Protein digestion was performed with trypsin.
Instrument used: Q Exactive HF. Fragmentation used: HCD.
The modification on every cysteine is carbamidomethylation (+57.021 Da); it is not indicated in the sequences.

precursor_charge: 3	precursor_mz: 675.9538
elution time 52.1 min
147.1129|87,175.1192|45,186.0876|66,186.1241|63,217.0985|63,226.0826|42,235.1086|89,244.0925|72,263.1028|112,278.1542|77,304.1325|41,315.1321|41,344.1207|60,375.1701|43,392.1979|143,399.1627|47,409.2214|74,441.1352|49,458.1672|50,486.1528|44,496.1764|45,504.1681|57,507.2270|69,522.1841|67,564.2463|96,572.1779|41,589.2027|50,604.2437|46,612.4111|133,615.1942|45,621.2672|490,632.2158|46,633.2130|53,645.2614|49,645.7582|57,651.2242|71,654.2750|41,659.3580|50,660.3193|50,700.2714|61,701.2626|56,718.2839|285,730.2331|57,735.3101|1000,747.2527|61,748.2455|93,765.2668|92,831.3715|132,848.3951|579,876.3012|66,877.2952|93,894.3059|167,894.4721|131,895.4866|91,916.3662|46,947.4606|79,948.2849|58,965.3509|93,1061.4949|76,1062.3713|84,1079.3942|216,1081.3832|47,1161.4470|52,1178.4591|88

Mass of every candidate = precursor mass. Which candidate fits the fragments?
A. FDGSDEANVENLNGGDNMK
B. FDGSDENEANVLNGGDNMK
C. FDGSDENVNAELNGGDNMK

FDGSDENEANVLNGGDNMK, candidate B. Ion types: b and y; matched: 12 for A, 18 for B and 13 for C.

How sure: very high
Explained peaks:
- y1, 147.11
- internal AN, 186.09
- internal EN-H2O, 226.08
- a2, 235.11
- internal EN, 244.09
- b2, 263.10
- y2, 278.15
- internal NEA, 315.13
- internal NGGD, 344.12
- y3-NH3, 375.17
- y3, 392.20
- b5-H2O, 504.17
- y4, 507.23
- b5, 522.18
- y5, 564.25
- y6-NH3, 604.24
- y6, 621.27
- b6-H2O, 633.21
- b6, 651.22
- y7-NH3, 718.28
- y7, 735.31
- b7-H2O, 747.25
- b7-NH3, 748.25
- b7, 765.27
- y8-NH3, 831.37
- y8, 848.40
- b8-H2O, 876.30
- b8-NH3, 877.30
- b8, 894.31
- y9, 947.46
- b9, 965.35
- y10, 1061.49
- b10-NH3, 1062.37
- b10, 1079.39
- b11-NH3, 1161.45
- b11, 1178.46